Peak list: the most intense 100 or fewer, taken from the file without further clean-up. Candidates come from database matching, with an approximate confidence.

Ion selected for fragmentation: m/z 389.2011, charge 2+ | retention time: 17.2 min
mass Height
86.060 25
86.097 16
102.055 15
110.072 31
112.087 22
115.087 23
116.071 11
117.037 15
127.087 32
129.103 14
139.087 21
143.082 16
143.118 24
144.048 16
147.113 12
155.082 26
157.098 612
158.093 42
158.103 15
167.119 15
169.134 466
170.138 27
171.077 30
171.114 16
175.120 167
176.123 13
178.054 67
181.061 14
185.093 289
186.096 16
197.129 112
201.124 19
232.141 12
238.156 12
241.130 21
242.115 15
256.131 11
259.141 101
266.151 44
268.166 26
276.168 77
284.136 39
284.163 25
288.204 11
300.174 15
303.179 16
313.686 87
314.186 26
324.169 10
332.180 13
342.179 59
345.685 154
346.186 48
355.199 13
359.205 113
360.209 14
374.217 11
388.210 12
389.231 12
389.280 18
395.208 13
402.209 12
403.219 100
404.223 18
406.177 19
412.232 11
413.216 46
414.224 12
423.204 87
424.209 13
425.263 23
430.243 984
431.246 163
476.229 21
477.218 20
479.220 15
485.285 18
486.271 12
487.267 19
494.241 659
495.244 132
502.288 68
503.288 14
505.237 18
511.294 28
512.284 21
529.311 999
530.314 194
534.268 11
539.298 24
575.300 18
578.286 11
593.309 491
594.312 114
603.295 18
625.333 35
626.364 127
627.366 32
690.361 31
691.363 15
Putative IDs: {"SPVAM[+15.9949]TR": 0.99}
Modified residues: oxidation on M5; Calculated mass: 776.3851 Da; Share of listed intensity explained: 84%; Bonds covered: 6 of 6; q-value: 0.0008; Source protein: Laminin subunit alpha-5 (LAMA5, O15230); Location: 3673-3679; Organism: Homo sapiens; Residues whose order the peaks leave open: none
Peak assignments:
- 529.311: y(5)-CH4SO
- 430.243: y(4)-CH4SO
- 494.241: y(4)
- 157.098: a(2)
- 593.309: y(5)
- 169.134: internal-PV-CO
- 185.093: b(2)
- 530.314: y(5)-CH4SO isotope
- 175.120: y(1)
- 431.246: y(4)-CH4SO isotope
- 345.685: y(6)++
- 495.244: y(4) isotope
- 626.364: y(6)-CH4SO
- 594.312: y(5) isotope
- 359.205: y(3)-CH4SO
- 197.129: internal-PV
- 259.141: y(2)-NH3
- 423.204: y(3)
- 313.686: y(6)-CH4SO++
- 276.168: y(2)
- 346.186: y(6)++ isotope
- 266.151: b(3)-H2O
- 158.093: y(1)-NH3
- 627.366: y(6)-CH4SO isotope
- 690.361: y(6)
- 170.138: internal-PV-CO isotope
- 268.166: internal-PVA
- 314.186: y(6)-CH4SO++ isotope
- 284.163: b(3)
- 143.118: internal-VA-CO
- 112.087: imm(R-NH3)
- 476.229: y(4)-H2O
- 477.218: y(4)-NH3
- 406.177: y(3)-NH3
- 575.300: y(5)-H2O
- 171.114: internal-VA
- 186.096: b(2) isotope
- 691.363: y(6) isotope
- 158.103: a(2) isotope
- 360.209: y(3)-CH4SO isotope
- 355.199: b(4)
- 424.209: y(3) isotope
- 176.123: y(1) isotope

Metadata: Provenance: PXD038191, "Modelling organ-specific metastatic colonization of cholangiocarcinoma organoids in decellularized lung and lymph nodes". Species of origin: Homo sapiens. Conditions of this sample: material: decellularized lung tissue. enzyme=trypsin. Run on Orbitrap Fusion Lumos, fragmented with HCD.